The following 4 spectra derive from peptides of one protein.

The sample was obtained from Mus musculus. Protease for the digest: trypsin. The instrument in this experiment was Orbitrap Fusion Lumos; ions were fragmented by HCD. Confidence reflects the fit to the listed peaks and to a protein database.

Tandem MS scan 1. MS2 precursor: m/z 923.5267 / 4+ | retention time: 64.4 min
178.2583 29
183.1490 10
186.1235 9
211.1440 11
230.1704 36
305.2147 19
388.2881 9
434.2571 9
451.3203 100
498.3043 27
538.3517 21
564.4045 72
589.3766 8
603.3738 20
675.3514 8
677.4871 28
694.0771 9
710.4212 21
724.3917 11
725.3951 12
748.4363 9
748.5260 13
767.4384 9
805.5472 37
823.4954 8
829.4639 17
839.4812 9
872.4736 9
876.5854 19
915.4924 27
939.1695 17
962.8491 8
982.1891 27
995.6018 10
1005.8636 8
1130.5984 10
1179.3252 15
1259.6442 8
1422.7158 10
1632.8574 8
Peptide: (+304.21)-EK(+304.21)EPIVDNK(+304.21)NYGADEEAAGALLK(+304.21), 0.99
Identified fragments: PI-CO internal = 183.15 | PI internal = 211.14 | whole tag = 305.21 | b1 = 434.26 | y1 = 451.32 | b3^2+ = 498.30 | y2 = 564.40 | b5^2+ = 603.37 | y3 = 677.49 | b10^3+ = 694.08 | b7^2+ = 710.42 | b11^3+ = 748.44 | y4 = 748.53 | b8^2+ = 767.44 | y5 = 805.55 | b14^3+ = 829.46 | b15^3+ = 872.47 | y6 = 876.59 | b16^3+ = 915.49 | b17^3+ = 939.17 | b18^3+ = 962.85 | b3 = 995.60

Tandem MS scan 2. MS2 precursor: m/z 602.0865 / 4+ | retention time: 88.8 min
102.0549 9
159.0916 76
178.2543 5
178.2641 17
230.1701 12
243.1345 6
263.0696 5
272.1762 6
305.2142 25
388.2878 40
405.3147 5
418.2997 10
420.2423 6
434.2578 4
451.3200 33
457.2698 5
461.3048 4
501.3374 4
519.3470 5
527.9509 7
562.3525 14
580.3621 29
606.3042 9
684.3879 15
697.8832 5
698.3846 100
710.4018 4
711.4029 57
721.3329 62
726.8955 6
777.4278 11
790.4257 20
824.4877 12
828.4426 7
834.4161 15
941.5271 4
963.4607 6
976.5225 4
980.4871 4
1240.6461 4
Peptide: (+304.21)-DADDLEK(+304.21)WIMEK(+304.21), 0.99
Identified fragments: imm(E) = 102.05 | imm(W) = 159.09 | LE internal = 243.13 | whole tag = 305.21 | b1 = 420.24 | y1 = 451.32 | y2-H2O = 562.35 | y2 = 580.36 | b3 = 606.30 | b7^2+ = 698.38 | y3 = 711.40 | b4 = 721.33 | y4 = 824.49 | b5 = 834.42 | b6 = 963.46

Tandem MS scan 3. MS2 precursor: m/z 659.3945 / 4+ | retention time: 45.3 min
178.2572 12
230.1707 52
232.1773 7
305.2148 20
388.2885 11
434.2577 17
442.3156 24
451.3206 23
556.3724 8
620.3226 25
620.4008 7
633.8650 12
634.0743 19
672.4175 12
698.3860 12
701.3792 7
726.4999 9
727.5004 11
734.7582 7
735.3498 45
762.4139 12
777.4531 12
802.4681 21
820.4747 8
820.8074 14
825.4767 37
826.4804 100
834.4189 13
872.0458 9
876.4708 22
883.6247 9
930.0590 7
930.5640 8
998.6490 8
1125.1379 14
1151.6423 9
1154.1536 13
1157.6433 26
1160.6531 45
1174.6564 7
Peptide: (+304.21)-EADDVK(+304.21)EQIDK(+304.21)K(+304.21), 0.99
Identified fragments: whole tag = 305.21 | b1 = 434.26 | y2^2+ = 442.32 | y1 = 451.32 | y4^2+ = 556.37 | b3 = 620.32 | y5^2+ = 620.40 | b6^2+ = 633.87 | y8^3+ = 634.07 | y9^3+ = 672.42 | b7^2+ = 698.39 | b4 = 735.35 | b8^2+ = 762.41 | b5 = 834.42 | b10^2+ = 876.47 | y2 = 883.62 | y3 = 998.65

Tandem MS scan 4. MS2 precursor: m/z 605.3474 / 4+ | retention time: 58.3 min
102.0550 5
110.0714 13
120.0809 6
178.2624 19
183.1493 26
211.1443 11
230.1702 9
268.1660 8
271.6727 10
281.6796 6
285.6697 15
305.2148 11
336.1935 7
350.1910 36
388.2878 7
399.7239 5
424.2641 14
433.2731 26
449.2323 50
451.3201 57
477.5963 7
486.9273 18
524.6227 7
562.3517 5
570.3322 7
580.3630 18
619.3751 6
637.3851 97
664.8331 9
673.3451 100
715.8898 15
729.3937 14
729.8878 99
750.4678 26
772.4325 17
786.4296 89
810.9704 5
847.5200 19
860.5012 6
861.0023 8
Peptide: (+304.21)-QHEVFERDIIPLGEK(+304.21), 0.99
Identified fragments: imm(E) = 102.06 | imm(H) = 110.07 | imm(F) = 120.08 | IP-CO internal = 183.15 | IP internal = 211.14 | PLG internal = 268.17 | y2-H2O^2+ = 281.68 | b2^2+ = 285.67 | whole tag = 305.21 | b3^2+ = 350.19 | b4^2+ = 399.72 | y5^2+ = 424.26 | b1 = 433.27 | b8^3+ = 449.23 | y1 = 451.32 | b9^3+ = 486.93 | b10^3+ = 524.62 | y2-H2O = 562.35 | b2 = 570.33 | y2 = 580.36 | y3-H2O = 619.38 | y3 = 637.39 | b8-NH3^2+ = 664.83 | b8^2+ = 673.35 | b9^2+ = 729.89 | y4 = 750.47 | b10^2+ = 786.43 | y11^2+ = 810.97 | y5 = 847.52 | y12^2+ = 860.50 | y12^2+ M+1 = 861.00

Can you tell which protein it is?
Spectrin alpha chain, erythrocytic 1 (Spta1, P08032).